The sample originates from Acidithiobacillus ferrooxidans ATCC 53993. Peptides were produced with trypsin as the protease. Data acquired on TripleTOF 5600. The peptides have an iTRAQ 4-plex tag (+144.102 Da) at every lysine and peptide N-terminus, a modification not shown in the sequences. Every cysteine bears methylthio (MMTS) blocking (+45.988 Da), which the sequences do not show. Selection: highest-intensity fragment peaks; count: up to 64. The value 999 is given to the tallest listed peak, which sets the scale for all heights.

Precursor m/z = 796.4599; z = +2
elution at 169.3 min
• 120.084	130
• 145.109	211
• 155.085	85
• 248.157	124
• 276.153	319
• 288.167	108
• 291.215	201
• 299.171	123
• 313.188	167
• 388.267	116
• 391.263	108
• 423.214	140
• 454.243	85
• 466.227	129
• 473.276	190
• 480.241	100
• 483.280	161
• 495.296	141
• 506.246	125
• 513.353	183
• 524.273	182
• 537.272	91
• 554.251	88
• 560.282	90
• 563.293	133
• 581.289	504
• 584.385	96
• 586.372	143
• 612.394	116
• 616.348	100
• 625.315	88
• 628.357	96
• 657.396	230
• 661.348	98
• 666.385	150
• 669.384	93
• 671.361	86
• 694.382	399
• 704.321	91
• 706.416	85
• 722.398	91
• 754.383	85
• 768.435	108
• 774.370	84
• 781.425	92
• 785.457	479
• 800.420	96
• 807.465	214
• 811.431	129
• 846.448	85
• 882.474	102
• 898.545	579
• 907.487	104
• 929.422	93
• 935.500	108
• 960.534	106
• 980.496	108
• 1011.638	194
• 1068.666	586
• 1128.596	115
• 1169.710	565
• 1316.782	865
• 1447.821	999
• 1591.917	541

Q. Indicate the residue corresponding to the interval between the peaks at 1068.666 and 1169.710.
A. The gap comes to 101.044. The residue that fits is threonine (T), residue mass 101.048.

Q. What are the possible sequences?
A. MFTGIIQALGQIR - near certain

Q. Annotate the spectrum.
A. 120.084 -> F immonium, 145.109 -> whole tag, 248.157 -> a1, 276.153 -> b1, 313.188 -> int(IQA), 423.214 -> b2, 473.276 -> y4, 506.246 -> b3-H2O, 524.273 -> b3, 581.289 -> b4, 586.372 -> y5, 657.396 -> y6, 666.385 -> a5, 694.382 -> b5, 768.435 -> y7-NH3, 785.457 -> y7, 807.465 -> b6, 898.545 -> y8, 935.500 -> b7, 1011.638 -> y9, 1068.666 -> y10, 1169.710 -> y11, 1316.782 -> y12, 1591.917 -> precursor

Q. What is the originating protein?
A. Riboflavin synthase (DN052_06715, A0A2W1K6N4), residues 1 to 13 (shared; other genes: 1).